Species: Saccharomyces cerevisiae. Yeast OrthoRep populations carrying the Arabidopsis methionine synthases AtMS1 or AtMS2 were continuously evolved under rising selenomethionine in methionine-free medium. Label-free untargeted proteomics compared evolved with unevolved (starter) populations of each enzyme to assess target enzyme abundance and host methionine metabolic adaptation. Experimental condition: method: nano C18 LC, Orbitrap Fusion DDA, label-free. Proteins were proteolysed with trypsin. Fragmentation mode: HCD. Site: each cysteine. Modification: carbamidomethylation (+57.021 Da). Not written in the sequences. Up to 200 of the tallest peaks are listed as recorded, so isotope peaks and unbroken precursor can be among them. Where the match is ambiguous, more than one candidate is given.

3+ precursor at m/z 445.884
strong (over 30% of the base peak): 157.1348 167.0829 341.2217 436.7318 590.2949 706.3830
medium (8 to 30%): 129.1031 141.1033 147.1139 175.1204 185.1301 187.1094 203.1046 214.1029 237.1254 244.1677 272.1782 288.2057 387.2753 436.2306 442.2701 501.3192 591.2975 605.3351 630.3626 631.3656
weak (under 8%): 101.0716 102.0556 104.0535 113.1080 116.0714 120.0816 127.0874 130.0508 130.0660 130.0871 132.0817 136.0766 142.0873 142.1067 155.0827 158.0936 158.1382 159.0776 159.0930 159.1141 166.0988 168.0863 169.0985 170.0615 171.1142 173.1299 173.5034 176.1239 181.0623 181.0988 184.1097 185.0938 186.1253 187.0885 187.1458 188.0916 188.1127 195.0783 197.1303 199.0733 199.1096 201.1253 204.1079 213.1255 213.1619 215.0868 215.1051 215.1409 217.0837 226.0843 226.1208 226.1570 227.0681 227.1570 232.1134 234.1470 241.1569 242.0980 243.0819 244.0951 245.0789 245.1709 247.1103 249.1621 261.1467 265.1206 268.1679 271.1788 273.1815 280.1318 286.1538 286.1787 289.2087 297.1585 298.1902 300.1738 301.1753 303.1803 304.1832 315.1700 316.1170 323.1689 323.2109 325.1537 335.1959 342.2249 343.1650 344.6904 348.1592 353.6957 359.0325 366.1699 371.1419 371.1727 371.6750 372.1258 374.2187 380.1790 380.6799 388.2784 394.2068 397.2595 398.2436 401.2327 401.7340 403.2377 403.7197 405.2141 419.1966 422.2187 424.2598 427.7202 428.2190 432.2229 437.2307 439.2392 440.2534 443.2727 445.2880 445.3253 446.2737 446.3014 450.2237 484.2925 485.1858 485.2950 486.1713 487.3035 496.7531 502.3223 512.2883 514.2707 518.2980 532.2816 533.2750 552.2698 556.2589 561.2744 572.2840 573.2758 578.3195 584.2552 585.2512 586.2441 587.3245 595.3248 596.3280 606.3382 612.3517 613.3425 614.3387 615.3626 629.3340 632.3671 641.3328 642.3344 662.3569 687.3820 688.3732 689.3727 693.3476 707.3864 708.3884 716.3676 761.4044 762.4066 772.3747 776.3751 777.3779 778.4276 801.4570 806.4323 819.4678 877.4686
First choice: DVEDALDKDSTK - 90%
Share of listed intensity explained: 7% | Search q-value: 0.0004 | Protein match: Fatty acid synthase subunit alpha (FAS2, P19097) | Location: 600-611 | Protein's organism: Saccharomyces cerevisiae | Cleavage: one end was not made by the enzyme
What each peak is:
y1: 147.1139
y3: 335.1959
y4: 450.2237
y5: 578.3195
y6: 693.3476
y7: 806.4323
y7^2+: 403.7197
y8: 877.4686
y8^2+: 439.2392
y9^2+: 496.7531
y10^2+: 561.2744
y1-18: 129.1031
y1-17: 130.0871
y2-17^2+: 116.0714
y10-18^2+: 552.2698
a2: 187.1094
immonium E: 102.0556
a2 isotope: 188.1127